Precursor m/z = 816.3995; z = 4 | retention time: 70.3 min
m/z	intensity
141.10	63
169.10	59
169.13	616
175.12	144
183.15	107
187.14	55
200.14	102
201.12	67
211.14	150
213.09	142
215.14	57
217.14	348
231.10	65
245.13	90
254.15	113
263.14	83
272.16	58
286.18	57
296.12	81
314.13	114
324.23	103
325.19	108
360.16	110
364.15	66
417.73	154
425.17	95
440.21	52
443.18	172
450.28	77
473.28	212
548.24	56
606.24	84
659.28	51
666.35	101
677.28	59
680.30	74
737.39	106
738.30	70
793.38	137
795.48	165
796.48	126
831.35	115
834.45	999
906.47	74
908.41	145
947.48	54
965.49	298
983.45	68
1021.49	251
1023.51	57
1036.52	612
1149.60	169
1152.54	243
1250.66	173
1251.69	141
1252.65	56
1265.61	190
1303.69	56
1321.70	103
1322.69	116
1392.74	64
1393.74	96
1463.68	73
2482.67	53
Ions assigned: y1 = 175.12, y3 = 450.28, y5 = 666.35, y6 = 737.39, y7 = 834.45, y7^2+ = 417.73, y8 = 965.49, y9 = 1036.52, y10 = 1149.60, y11 = 1250.66, y12 = 1321.70, y13 = 1392.74, b2 = 245.13, b3 = 360.16, b10 = 1152.54, b11 = 1265.61, y8-18 = 947.48, y12-18 = 1303.69, a2 = 217.14, int PA-28 = 141.10, int PA = 169.10, int IP-28 = 183.15, int TI-28 = 187.14, int IP = 211.14, int PD = 213.09, int TI = 215.14, int TE = 231.10, int ATI = 286.18, int PDT-18 = 296.12, int PDT = 314.13, int EYA = 364.15, int PDTE = 443.18, int PDTEY = 606.24, int PDTEYA = 677.28, y13 M+1 = 1393.74
Peptide matches: {"LMDIDQEHLGIPDTEYAATIAMPASEFKR": "99%"}
Modifications: none
Error: +0.1 ppm
Matched intensity: 62%
Bonds covered: 15 of 28
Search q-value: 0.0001
Protein's organism: Madurella mycetomatis

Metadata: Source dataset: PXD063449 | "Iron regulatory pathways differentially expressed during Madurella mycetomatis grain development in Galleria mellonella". The material is from Madurella mycetomatis. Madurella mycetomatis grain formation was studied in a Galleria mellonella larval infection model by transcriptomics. Experimental condition: strain: MM55; material: mycelia; treatment: iron limitation; time: 7 days; medium: iron-deplete yeast nitrogen base with glucose and glutamine, pH 6.5; extract: SDS lysate, FASP tryptic digest. Enzyme used for proteolysis: trypsin. Run on Q Exactive, fragmented with HCD.